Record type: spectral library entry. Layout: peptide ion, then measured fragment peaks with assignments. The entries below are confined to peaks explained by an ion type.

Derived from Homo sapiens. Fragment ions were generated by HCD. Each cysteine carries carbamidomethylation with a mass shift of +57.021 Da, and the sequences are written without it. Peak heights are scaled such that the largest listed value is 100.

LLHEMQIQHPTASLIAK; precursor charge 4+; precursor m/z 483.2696
101.071	30.74 (imm. Q)
102.055	23.93 (imm. E)
104.053	16.41 (imm. M)
110.072	100.00 (imm. H)
129.103	64.65 (y1-H2O+)
130.086	47.22 (y1-NH3+)
147.113	69.53 (y1+)
199.181	42.07 (a2+)
200.139	9.38 (y2-H2O+)
201.124	45.00 (y2-NH3+)
218.150	41.77 (y2+)
227.176	14.60 (b2+)
331.234	19.34 (y3+)
364.234	18.20 (b3+)
379.208	9.97 (internal-IQH)
400.748	26.29 (y8++)
469.280	13.38 (y9++)
493.278	19.67 (b4+)
568.637	11.66 (y15+++)
624.317	13.01 (b5+)
645.366	9.88 (y12-NH3++)
734.874	11.33 (b13-H2O++)
735.372	13.70 (b13-NH3++)
752.375	15.10 (b6+)
800.489	40.16 (y8+)
Match probability: 99%

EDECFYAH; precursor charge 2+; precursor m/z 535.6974
102.055	37.82 (a1+)
110.072	32.06 (imm. H)
120.081	42.80 (imm. F)
133.043	14.82 (imm. C(cam))
136.076	20.61 (imm. Y)
156.077	100.00 (y1+)
209.103	8.58 (y2-H2O+)
217.081	12.78 (a2+)
227.066	34.52 (b2-H2O+)
227.114	48.49 (y2+)
245.077	12.16 (b2+)
272.069	9.27 (internal-EC-H2O)
280.111	6.13 (internal-CF-CO)
290.079	7.54 (internal-EC)
308.107	5.97 (internal-CF)
349.141	4.37 (y5++)
356.108	9.34 (b3-H2O+)
390.177	32.76 (y3+)
471.171	7.51 (y7++)
697.273	9.54 (y5+)
808.305	3.33 (y6-H2O+)
826.315	3.38 (y6+)
Match probability: 99%